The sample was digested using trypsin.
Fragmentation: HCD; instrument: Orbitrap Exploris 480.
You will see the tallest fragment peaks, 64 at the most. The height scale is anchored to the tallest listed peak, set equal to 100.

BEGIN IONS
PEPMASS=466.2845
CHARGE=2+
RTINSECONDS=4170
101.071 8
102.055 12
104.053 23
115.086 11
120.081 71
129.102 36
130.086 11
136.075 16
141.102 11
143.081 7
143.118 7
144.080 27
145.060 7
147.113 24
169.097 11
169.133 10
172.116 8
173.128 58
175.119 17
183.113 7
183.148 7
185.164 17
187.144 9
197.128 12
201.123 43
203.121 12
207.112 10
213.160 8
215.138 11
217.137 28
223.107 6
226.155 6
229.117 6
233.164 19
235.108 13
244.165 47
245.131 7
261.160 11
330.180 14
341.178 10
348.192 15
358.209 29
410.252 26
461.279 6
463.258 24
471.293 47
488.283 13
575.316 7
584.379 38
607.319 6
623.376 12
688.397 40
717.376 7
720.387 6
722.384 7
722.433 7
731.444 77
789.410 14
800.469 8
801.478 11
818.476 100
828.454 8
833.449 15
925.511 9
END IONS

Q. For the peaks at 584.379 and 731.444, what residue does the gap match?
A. The observed gap, 147.065, agrees with the residue mass of phenylalanine (F), 147.068.

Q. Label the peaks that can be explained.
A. imm(F) (120.081), y1-H2O (129.102), y1-NH3 (130.086), y1 (147.113), a2 (173.128), b2-H2O (183.113), b2 (201.123), int(SF-CO) (207.112), y2-H2O (226.155), int(FI-CO) (233.164), int(SF) (235.108), y2 (244.165), int(FI) (261.160), b3-H2O (330.180), y3-NH3 (341.178), b3 (348.192), y3 (358.209), b4 (461.279), y4 (471.293), int(FIIN) (488.283), y5 (584.379), b6 (688.397), y6 (731.444), y7-H2O (800.469), y7 (818.476)

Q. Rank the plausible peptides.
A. ISFIINPK (99%)

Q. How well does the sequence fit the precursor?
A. The m/z calculates to 466.2842, so the error is +0.6 ppm.